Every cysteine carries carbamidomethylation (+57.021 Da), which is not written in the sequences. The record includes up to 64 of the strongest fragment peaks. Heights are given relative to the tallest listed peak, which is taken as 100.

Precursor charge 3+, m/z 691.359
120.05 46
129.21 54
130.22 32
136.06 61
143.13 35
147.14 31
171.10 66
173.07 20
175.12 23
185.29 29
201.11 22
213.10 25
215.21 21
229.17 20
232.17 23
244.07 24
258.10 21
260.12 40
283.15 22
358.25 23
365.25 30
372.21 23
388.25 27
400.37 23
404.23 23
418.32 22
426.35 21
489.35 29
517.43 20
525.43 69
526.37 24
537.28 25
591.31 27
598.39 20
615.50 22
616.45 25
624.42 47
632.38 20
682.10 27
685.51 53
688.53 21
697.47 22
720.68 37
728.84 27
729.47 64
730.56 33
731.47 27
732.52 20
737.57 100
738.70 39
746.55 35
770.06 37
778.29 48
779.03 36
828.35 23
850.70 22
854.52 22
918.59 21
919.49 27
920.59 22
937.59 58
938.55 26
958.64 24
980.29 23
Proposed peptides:
1. LGSCVVSNGNM(+15.99)SIIVHQIK | confident
Modified residues: oxidation on M11
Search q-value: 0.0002
Protein match: Flagellar P-ring protein (flgI, P57426)
Stretches of unproven order: S7-M11
Assignments: 737.57: y6, 525.43: y4, 171.10: b2, 937.59: y8, 129.21: y1-H2O, 778.29: y14++, 624.42: y5, 260.12: y2, 738.70: y6 isotope, 143.13: a2, 147.14: y1, 388.25: y3, 728.84: y13++, 938.55: y8 isotope, 616.45: b6, 526.37: y4 isotope, 980.29: y18++, 850.70: y7, 418.32: b4, 258.10: b3, 598.39: b6-H2O

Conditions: The sample analysed here came from Buchnera aphidicola str. APS (Acyrthosiphon pisum). Buchnera cells isolated from pea aphids, lysed (lysozyme, EDTA, Triton, DNase), pH 10, 5000g spins, 30,000g pellet in TET buffer; SDS-PAGE bands excised; C18 nanoLC-MS/MS on Orbitrap Fusion, HCD; SEQUEST/Proteome Discoverer. Conditions of this sample: strain: APS (symbiont of Acyrthosiphon pisum); material: Buchnera cells isolated from pea aphids; host: Acyrthosiphon pisum line LSR1, 4th instar. Digestion was done with trypsin. Instrument of acquisition: Orbitrap Fusion. Fragment masses are of low resolution, good to about 0.5 m/z.